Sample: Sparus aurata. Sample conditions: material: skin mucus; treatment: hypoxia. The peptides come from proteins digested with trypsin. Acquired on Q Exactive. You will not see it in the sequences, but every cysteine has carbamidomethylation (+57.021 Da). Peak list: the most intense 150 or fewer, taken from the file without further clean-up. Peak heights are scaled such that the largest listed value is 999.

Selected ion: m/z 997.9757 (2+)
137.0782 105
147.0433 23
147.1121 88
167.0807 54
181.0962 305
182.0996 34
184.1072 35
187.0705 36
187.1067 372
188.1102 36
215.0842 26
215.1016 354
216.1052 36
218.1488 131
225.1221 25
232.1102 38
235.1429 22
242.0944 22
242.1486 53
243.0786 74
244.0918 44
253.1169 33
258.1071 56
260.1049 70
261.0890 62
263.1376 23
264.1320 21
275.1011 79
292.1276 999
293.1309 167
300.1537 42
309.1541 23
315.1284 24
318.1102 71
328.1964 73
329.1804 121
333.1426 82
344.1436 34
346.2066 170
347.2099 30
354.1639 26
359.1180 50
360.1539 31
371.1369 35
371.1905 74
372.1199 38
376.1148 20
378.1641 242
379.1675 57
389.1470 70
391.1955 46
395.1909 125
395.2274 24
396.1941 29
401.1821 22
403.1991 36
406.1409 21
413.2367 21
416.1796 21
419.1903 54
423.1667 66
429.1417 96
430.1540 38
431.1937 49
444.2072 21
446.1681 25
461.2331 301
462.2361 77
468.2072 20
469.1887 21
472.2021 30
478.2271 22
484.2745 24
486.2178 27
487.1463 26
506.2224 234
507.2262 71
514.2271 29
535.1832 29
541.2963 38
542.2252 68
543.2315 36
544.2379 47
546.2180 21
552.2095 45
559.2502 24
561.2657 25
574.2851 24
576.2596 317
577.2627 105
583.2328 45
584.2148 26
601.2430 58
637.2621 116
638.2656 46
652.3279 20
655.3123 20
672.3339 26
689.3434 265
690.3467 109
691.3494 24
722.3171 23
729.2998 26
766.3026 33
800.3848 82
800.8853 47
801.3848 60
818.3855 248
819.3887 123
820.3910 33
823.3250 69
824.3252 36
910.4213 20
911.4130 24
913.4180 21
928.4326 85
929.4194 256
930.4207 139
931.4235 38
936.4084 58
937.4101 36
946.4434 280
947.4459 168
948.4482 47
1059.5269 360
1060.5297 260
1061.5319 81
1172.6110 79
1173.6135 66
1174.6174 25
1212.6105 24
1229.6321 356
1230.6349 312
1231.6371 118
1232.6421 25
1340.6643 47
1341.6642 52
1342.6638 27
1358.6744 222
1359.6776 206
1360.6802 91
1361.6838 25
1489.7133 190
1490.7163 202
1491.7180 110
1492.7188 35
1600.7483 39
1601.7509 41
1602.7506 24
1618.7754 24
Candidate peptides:
#1 DVYQMEGLIQELDDQAK | very high
Formula: C85H135N21O32S; Precursor error: +3.3 ppm; Intensity explained: 82%; Bond coverage: 15 of 16; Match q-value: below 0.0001; Protein match: Periplakin (PPL, A0A671V0I1); Position in protein: 349-365; Observed mass: 1993.937 Da
Fragment assignments:
* 147.11 = y(1)
* 187.07 = internal EG
* 187.11 = a(2)
* 188.11 = a(2) iso1
* 215.10 = b(2)
* 216.11 = b(2) iso1
* 218.15 = y(2)
* 232.11 = internal QM-CO
* 235.14 = internal VY-CO
* 242.15 = internal IQ
* 243.08 = internal ME-H2O
* 244.09 = internal DQ
* 258.11 = internal QE
* 260.10 = internal QM
* 261.09 = internal ME
* 263.14 = internal VY
* 264.13 = internal YQ-CO
* 292.13 = internal YQ
* 293.13 = internal YQ iso1
* 300.15 = internal EGL
* 315.13 = internal DQA
* 318.11 = internal MEG
* 328.20 = y(3)-H2O
* 329.18 = y(3)-NH3
* 344.14 = internal LDD
* 346.21 = y(3)
* 347.21 = y(3) iso1
* 359.12 = internal DDQ
* 360.15 = b(3)-H2O
* 371.14 = internal QME-H2O
* 371.19 = internal IQE
* 378.16 = b(3)
* 379.17 = b(3) iso1
* 389.15 = internal QME
* 391.20 = internal VYQ
* 413.24 = internal EGLI
* 423.17 = internal YQM
* 430.15 = internal DDQA
* 431.19 = internal MEGL
* 444.21 = y(4)-NH3
* 446.17 = internal QMEG
* 461.23 = y(4)
* 462.24 = y(4) iso1
* 472.20 = internal LDDQ
* 478.23 = a(4)
* 484.27 = internal LIQE
* 486.22 = internal QELD
* 506.22 = b(4)
* 507.23 = b(4) iso1
* 552.21 = internal YQME
* 576.26 = y(5)
* 577.26 = y(5) iso1
* 637.26 = b(5)
* 638.27 = b(5) iso1
* 689.34 = y(6)
* 690.35 = y(6) iso1
* 691.35 = y(6) iso2
* 766.30 = b(6)
* 818.39 = y(7)
* 819.39 = y(7) iso1
* 820.39 = y(7) iso2
* 823.33 = b(7)
* 824.33 = b(7) iso1
* 928.43 = y(8)-H2O
* 929.42 = y(8)-NH3
* 930.42 = y(8)-NH3 iso1
* 931.42 = y(8)-NH3 iso2
* 936.41 = b(8)
* 937.41 = b(8) iso1
* 946.44 = y(8)
* 947.45 = y(8) iso1
* 948.45 = y(8) iso2
* 1059.53 = y(9)
* 1060.53 = y(9) iso1
* 1061.53 = y(9) iso2
* 1172.61 = y(10)
* 1173.61 = y(10) iso1
* 1174.62 = y(10) iso2
* 1212.61 = y(11)-NH3
* 1229.63 = y(11)
* 1230.63 = y(11) iso1
* 1231.64 = y(11) iso2
* 1232.64 = y(11) iso3
* 1340.66 = y(12)-H2O
* 1341.66 = y(12)-H2O iso1
* 1342.66 = y(12)-H2O iso2
* 1358.67 = y(12)
* 1359.68 = y(12) iso1
* 1360.68 = y(12) iso2
* 1361.68 = y(12) iso3
* 1489.71 = y(13)
* 1490.72 = y(13) iso1
* 1491.72 = y(13) iso2
* 1492.72 = y(13) iso3
* 1600.75 = y(14)-NH3
* 1601.75 = y(14)-NH3 iso1
* 1602.75 = y(14)-NH3 iso2